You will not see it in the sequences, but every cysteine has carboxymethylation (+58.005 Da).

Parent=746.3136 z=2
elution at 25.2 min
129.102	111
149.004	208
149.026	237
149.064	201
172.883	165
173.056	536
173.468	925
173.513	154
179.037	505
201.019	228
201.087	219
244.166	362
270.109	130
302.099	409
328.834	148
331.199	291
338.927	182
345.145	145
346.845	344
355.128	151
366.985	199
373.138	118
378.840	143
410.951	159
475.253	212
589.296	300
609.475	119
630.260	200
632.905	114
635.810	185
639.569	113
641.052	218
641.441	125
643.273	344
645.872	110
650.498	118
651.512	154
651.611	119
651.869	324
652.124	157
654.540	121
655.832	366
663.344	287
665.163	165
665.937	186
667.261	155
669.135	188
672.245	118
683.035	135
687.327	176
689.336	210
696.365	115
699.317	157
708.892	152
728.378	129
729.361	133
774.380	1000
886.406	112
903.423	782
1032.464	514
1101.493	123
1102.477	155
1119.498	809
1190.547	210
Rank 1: GDEASEEGQNGSSPK (very strong)
Molecular formula: C57H90N18O29 | Theoretical neutral mass: 1490.6121 Da | Precursor mass error: +0.4 ppm | Bonds covered: 10 of 14 | Protein: Alpha-adducin (ADD1, P35611) | Position in protein: 453-467 | Taxon: Homo sapiens | Observed mass: 1490.613 Da | Residues whose order the peaks leave open: G1-D2, G8-Q9, G11-S12, P14-K15
Fragment matches: 244.166 [y2], 331.199 [y3], 475.253 [y5], 589.296 [y6], 774.380 [y8], 903.423 [y9], 1032.464 [y10], 1119.498 [y11], 1190.547 [y12], 173.056 [b2], 302.099 [b3], 373.138 [b4], 129.102 [y1-18], 1101.493 [y11-18], 1102.477 [y11-17], 355.128 [b4-18], 345.145 [a4]

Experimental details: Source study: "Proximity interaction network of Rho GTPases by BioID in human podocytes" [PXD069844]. Sample species: Homo sapiens. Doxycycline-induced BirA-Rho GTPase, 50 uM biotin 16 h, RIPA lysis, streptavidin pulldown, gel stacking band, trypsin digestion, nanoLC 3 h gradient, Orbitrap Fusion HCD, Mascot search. Recorded for this sample: material: immortalized podocytes, streptavidin pulldown; treatment: BioID bait Rac1; genotype: nucleotide-free mutant. The proteins were cleaved with trypsin. MS used: Orbitrap Fusion.